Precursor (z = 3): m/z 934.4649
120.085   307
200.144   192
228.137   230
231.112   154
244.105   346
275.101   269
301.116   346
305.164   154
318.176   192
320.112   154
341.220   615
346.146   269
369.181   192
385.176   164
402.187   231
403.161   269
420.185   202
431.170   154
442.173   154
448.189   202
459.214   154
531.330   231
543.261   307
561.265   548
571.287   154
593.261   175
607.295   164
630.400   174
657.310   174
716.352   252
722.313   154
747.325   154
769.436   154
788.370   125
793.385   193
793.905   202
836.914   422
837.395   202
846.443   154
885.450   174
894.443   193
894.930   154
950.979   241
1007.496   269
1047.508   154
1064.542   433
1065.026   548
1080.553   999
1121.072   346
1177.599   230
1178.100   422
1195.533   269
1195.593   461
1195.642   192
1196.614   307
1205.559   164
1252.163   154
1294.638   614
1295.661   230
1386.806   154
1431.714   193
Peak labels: b4 = 301.116, int(LIN) = 341.220, a5 = 420.185, b5 = 448.189, y5 = 531.330, b6-H2O = 543.261, b6 = 561.265, y6 = 630.400, y13 2+ = 716.352, y16 2+ = 836.914, y17 2+ = 894.443, y18 2+ = 950.979, y19 2+ = 1007.496, y20 2+ = 1064.542, y10 = 1080.553, y21 2+ = 1121.072, y22 2+ = 1177.599, y22 2+ isotope = 1178.100, y11 = 1195.593, b13-H2O = 1295.661, y13 = 1431.714
Peptide call: DGAGFLINLIDSPGHVDFSSEVTAALR, 0.99
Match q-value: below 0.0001
Protein: Elongation factor 2 (EEF2, P13639)
Protein positions: 94-120
Species: Homo sapiens
Measured neutral mass: 2800.373 Da
Order not shown by the fragments: D1-G4, S12-G14, H15-V16, F18-E21, T23-R27

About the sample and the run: Biological source: Homo sapiens. Recorded for this sample: strain: 201B7 induced pluripotent stem cell line (passage 32); material: cell lysate tryptic digest. The protein sample was treated with trypsin for digestion. The instrument used was TripleTOF 5600.